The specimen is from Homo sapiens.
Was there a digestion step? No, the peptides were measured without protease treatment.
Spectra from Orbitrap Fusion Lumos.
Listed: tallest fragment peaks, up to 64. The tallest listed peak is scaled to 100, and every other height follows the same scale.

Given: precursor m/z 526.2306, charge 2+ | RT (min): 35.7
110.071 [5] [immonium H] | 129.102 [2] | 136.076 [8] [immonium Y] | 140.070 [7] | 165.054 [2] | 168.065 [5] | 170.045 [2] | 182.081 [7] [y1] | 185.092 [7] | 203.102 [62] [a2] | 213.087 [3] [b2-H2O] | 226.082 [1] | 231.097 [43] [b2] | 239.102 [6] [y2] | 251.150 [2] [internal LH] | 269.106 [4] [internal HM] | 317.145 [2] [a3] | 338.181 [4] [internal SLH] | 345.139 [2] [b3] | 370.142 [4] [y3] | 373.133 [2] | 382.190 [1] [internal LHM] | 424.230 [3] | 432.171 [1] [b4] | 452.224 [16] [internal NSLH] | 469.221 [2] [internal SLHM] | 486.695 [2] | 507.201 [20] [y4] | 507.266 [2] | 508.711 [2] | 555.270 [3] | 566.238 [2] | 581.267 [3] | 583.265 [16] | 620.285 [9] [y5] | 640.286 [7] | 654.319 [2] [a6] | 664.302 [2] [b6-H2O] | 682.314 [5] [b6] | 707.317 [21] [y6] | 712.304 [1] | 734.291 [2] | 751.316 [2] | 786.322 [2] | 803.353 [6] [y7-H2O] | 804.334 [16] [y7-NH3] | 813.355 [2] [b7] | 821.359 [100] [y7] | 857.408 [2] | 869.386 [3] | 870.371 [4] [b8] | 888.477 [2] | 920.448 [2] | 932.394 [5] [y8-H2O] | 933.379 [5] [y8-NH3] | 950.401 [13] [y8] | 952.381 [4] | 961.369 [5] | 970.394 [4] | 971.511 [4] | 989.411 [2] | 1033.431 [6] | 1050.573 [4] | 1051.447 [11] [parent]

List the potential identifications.
TENSLHMGY
Assignment confidence: 99%
Alternatives: none

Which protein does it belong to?
Krev interaction trapped protein 1 (KRIT1, O00522), residues 202 to 210.

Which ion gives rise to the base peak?
For m/z 821.359, the assignment is y7: the last 7 residues (NSLHMGY), charge 1+.